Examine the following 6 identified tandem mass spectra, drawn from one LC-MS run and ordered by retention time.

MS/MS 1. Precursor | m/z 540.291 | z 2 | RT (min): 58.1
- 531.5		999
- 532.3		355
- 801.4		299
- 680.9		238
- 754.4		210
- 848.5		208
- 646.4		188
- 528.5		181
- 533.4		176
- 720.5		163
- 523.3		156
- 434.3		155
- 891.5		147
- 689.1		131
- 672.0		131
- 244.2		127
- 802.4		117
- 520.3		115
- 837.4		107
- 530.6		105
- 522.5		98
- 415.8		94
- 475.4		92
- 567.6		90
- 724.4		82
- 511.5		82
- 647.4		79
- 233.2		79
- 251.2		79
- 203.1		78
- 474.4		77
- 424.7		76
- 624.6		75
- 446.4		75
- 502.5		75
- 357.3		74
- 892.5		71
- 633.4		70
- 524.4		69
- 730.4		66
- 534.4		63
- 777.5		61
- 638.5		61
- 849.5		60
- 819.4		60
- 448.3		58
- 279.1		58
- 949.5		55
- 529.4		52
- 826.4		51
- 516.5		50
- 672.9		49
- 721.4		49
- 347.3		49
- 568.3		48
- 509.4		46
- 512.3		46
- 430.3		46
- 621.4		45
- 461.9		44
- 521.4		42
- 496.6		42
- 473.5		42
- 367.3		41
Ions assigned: 347.3 is y3 | 533.4 is y5 | 646.4 is y6 | 777.5 is y7 | 891.5 is y8 | 446.4 is y8 2+ | 434.3 is y4 or b4 | 531.5 is prec-H2O 2+ | 534.4 is y5 M+1 | 647.4 is y6 M+1 | 892.5 is y8 M+1
Likeliest peptide: STNMIVSSLK
Certainty: 99%
Chemical formula: C45H82N12O16S | Calculated monoisotopic mass: 1078.5692 Da | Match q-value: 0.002

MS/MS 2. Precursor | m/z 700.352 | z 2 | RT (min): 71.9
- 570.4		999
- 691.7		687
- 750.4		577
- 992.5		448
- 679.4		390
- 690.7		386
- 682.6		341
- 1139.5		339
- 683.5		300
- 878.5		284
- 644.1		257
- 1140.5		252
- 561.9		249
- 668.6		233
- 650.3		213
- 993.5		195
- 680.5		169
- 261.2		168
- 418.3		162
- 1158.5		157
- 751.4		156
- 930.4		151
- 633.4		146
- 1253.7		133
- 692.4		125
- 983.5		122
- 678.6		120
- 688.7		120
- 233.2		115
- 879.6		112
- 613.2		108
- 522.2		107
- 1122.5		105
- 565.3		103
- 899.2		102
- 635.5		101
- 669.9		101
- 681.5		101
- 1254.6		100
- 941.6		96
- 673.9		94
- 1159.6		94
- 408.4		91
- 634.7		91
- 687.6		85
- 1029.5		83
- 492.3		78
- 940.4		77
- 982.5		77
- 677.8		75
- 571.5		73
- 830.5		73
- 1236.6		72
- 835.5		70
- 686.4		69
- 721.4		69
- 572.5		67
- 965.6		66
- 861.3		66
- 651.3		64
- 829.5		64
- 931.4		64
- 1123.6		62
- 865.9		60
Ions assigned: 418.3 is y4 | 565.3 is y5 | 679.4 is y6 | 750.4 is y7 | 878.5 is y8 | 992.5 is y9 | 1139.5 is y10 | 570.4 is y10 2+ | 644.1 is y11 2+ | 261.2 is b2 | 408.4 is b3 | 522.2 is b4 | 650.3 is b5 | 721.4 is b6 | 835.5 is b7 | 982.5 is b8 | 1253.7 is b11 | 633.4 is b5-NH3 | 965.6 is b8-NH3 | 1236.6 is b11-NH3 | 233.2 is a2 | 1122.5 is b10-H2O or y10-NH3 | 691.7 is prec-H2O 2+ | 651.3 is b5 M+1 | 680.5 is y6 M+1 | 751.4 is y7 M+1 | 879.6 is y8 M+1 | 993.5 is y9 M+1 | 1254.6 is b11 M+1
Likeliest peptide: IFFNQANM(ox)SALK
Certainty: 90%
Chemical formula: C63H98N16O18S | Calculated monoisotopic mass: 1398.6966 Da | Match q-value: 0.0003

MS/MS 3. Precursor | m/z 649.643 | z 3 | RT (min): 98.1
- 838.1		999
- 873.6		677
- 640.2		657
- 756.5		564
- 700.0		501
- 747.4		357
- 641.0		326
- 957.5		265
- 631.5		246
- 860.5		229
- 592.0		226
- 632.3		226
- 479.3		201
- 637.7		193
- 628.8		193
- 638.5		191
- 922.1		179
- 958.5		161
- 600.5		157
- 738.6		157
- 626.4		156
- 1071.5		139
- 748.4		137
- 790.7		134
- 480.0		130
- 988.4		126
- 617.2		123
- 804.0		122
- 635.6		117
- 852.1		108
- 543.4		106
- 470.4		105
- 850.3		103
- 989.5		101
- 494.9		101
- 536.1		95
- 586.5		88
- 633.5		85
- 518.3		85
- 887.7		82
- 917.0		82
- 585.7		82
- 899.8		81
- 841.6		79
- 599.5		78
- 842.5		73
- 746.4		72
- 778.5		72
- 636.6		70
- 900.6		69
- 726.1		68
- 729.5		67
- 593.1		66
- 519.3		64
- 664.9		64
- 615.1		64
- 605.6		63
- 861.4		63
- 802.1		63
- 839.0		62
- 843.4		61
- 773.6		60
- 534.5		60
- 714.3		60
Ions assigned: 518.3 is y8 2+ | 626.4 is y10 2+ | 700.0 is y11 2+ | 756.5 is y12 2+ | 838.1 is y13 2+ | 873.6 is y14 2+ | 917.0 is y15 2+
Likeliest peptide: NSAYLFTDYDLRDEPK
Certainty: 99%
Chemical formula: C87H127N21O30 | Calculated monoisotopic mass: 1945.9058 Da | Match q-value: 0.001

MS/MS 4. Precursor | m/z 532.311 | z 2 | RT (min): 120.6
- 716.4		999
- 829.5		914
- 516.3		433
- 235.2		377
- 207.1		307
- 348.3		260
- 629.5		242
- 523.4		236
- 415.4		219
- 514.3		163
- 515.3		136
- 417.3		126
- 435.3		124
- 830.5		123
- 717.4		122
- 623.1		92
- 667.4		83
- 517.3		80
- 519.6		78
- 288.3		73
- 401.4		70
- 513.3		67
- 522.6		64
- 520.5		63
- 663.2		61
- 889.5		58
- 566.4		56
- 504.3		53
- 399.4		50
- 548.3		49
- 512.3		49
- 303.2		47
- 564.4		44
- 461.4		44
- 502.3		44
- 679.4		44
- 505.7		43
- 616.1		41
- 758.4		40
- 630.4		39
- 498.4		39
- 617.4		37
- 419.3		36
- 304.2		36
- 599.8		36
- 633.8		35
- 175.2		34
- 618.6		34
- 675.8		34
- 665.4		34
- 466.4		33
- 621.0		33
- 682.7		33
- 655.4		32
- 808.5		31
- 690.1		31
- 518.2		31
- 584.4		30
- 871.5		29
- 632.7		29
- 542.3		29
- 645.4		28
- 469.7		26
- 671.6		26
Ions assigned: 175.2 is y1 | 288.3 is y2 | 401.4 is y3 | 516.3 is y4 | 629.5 is y5 | 716.4 is y6 | 829.5 is y7 | 415.4 is y7 2+ | 235.2 is b2 | 348.3 is b3 | 435.3 is b4 | 548.3 is b5 | 889.5 is b8 | 498.4 is y4-H2O | 417.3 is b4-H2O | 645.4 is b6-H2O | 758.4 is b7-H2O | 871.5 is b8-H2O | 207.1 is a2 | 523.4 is prec-H2O 2+ | 517.3 is y4 M+1 | 630.4 is y5 M+1 | 717.4 is y6 M+1 | 830.5 is y7 M+1
Likeliest peptide: SFISIDILR
Certainty: 99%
Chemical formula: C49H82N12O14 | Calculated monoisotopic mass: 1062.6073 Da | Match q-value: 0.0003

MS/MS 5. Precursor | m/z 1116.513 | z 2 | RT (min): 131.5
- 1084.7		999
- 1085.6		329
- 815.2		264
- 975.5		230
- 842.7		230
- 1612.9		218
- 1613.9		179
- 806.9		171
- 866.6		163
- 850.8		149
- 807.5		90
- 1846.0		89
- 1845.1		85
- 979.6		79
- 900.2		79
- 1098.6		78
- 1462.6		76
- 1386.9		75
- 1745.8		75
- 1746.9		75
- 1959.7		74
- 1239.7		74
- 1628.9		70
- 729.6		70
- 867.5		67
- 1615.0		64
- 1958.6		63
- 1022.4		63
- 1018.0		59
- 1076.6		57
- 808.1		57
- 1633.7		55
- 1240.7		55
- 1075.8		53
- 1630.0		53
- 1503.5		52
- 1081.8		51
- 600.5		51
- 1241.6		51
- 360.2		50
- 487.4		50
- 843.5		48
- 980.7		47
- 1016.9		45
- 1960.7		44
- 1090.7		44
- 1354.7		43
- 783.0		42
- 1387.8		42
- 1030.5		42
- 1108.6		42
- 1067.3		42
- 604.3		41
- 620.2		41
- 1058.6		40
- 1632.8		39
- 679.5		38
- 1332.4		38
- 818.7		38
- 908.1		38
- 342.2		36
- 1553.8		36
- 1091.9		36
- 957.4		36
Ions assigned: 487.4 is y4 | 600.5 is y5 | 729.6 is y6 | 866.6 is y7 | 979.6 is y8 | 1239.7 is y10 | 1386.9 is y11 | 1612.9 is y13 | 806.9 is y13 2+ | 842.7 is y14 2+ | 900.2 is y15 2+ | 620.2 is b5 | 1503.5 is b12 | 1632.8 is b13 | 1745.8 is b14 | 1090.7 is y9-H2O | 975.5 is b8-H2O | 867.5 is y7 M+1 | 980.7 is y8 M+1 | 1091.9 is y9-H2O M+1 | 1240.7 is y10 M+1 | 1387.8 is y11 M+1 | 1613.9 is y13 M+1 | 1746.9 is b14 M+1
Likeliest peptide: (ac)-M(ox)EDDAPEFMEIHEIVIQK
Certainty: 99%
Chemical formula: C97H150N22O34S2 | Calculated monoisotopic mass: 2231.0126 Da

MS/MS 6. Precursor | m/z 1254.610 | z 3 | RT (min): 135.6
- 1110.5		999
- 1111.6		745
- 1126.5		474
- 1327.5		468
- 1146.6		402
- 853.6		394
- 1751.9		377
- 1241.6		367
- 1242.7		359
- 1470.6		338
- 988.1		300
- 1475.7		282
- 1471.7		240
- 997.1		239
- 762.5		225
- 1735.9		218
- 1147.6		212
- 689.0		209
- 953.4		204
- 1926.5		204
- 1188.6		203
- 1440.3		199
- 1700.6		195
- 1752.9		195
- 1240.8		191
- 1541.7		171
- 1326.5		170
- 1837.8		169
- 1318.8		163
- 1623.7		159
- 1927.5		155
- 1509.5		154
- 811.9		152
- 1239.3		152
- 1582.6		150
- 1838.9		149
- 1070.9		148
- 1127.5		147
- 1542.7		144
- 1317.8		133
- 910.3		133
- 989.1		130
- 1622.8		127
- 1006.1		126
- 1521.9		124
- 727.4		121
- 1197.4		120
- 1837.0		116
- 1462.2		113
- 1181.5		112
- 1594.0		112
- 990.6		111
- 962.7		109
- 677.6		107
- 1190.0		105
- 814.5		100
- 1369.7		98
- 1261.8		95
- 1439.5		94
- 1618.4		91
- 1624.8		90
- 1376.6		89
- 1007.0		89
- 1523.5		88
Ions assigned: 727.4 is y7 | 814.5 is y8 | 1110.5 is y11 | 1241.6 is y12 | 1369.7 is y13 | 1470.6 is y14 | 1541.7 is y15 | 1751.9 is y17 | 1070.9 is y21 2+ | 1318.8 is y25 2+ | 1440.3 is y27 2+ | 1594.0 is y30 2+ | 1126.5 is b10 | 1376.6 is b12 | 689.0 is b12 2+ | 762.5 is b13 2+ | 1622.8 is b14 | 811.9 is b14 2+ | 962.7 is b17 2+ | 1006.1 is b18 2+ | 1146.6 is b21 2+ | 1197.4 is b22 2+ | 1326.5 is b24 2+ | 1439.5 is b26 2+ | 953.4 is b17-H2O 2+ | 997.1 is b18-H2O 2+ | 1317.8 is b24-H2O 2+ | 1111.6 is y11 M+1 | 1127.5 is b10 M+1 | 1242.7 is y12 M+1 | 1471.7 is y14 M+1 | 1542.7 is y15 M+1 | 1623.7 is b14 M+1 | 1752.9 is y17 M+1
Likeliest peptide: (pyro)-QMPVHYGSQDLHFVTISSPLATQMPQASGAAYAFK
Certainty: 99%
Chemical formula: C170H253N43O50S2 | Calculated monoisotopic mass: 3760.8018 Da | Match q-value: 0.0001

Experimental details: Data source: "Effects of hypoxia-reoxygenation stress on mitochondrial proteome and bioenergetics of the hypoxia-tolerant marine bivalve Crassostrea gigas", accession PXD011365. The sample was obtained from Magallana gigas. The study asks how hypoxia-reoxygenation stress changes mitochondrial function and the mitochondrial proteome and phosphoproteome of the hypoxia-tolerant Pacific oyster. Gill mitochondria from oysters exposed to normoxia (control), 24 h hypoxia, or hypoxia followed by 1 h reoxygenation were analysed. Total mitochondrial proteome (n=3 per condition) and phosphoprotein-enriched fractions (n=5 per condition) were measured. Experimental condition: material: gill mitochondria; extract: phosphoprotein-enriched mitochondrial proteins. Proteolysis: trypsin. Spectra were acquired by CID fragmentation. Fragment masses are of low resolution, good to about 0.5 m/z.